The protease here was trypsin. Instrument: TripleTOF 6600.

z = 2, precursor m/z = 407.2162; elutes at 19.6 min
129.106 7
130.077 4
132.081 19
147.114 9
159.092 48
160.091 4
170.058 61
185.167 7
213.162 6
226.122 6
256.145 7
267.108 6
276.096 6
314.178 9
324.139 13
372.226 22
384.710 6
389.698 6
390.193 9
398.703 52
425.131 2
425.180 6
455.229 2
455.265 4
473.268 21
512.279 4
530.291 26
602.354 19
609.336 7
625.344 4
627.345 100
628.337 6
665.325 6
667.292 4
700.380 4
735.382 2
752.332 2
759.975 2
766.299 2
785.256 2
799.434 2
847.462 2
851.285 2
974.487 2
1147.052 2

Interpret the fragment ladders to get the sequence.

For the precursor at m/z 407.2162 in charge state 2+, the neutral mass is 812.418 Da.

The y series is read from the C-terminus and starts from water plus a proton (19.018):
y1 147.114: +128.096 = K
y3 372.226: +225.112 = perhaps P + Q (order unknown)
y4 473.268: +101.042 = T
y5 530.291: +57.023 = G
y6 627.345: +97.054 = P
From the last y ion to the whole peptide (MH+): 186.08 = W

Partial sequence: WPGT[225.112]K.

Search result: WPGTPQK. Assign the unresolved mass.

- PQ: calculated 225.111, observed 225.112
Whole peptide: calculated 812.418 Da, measured 812.418.

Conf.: very high
Labelled peaks: y1 147.11; Imm-W 159.09; a2 256.15; y6++ 314.18; y3 372.23; p-NH3++ 398.70; y4-H2O 455.27; y4 473.27; y5-H2O 512.28; y5 530.29; y6-H2O 609.34; y6 627.35